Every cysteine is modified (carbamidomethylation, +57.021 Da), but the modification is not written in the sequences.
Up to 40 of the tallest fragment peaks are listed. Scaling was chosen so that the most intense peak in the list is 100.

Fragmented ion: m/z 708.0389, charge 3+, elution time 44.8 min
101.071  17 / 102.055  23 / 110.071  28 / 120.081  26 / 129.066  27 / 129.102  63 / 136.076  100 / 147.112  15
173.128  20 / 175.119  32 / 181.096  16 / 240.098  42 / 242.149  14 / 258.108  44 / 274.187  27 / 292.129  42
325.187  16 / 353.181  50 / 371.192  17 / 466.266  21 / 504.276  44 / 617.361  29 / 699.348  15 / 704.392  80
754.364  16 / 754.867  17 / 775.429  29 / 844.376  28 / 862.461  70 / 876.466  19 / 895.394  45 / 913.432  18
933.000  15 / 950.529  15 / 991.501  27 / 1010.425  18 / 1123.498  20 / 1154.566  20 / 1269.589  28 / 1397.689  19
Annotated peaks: 175.119 -> y1 | 274.187 -> y2 | 504.276 -> y4 | 617.361 -> y5 | 704.392 -> y6 | 775.429 -> y7 | 862.461 -> y8 | 991.501 -> y9 | 1154.566 -> y10 | 1269.589 -> y11 | 1397.689 -> y12 | 699.348 -> y12++ | 876.466 -> y15++ | 933.000 -> y16++ | 258.108 -> b2 | 371.192 -> b3 | 754.364 -> y13-H2O++ | 754.867 -> y13-NH3++ | 240.098 -> b2-H2O | 353.181 -> b3-H2O | 466.266 -> b4-H2O | 950.529 -> b8-H2O | 102.055 -> a1 | 242.149 -> QI internal | 101.071 -> Imm-Q | 136.076 -> Imm-Y
Proposed sequence: EQILLQKDYESASLTEVR, confident, 99%
Mods: none
Error: -0.2 ppm
Explained intensity: 69%
Backbone bonds with an ion: 13 of 17
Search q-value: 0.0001

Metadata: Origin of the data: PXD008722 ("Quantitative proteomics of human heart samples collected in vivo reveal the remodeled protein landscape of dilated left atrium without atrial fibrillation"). This sample is of Homo sapiens origin. Peptides were generated by digestion with trypsin. Recorded with HCD fragmentation (instrument: Q Exactive).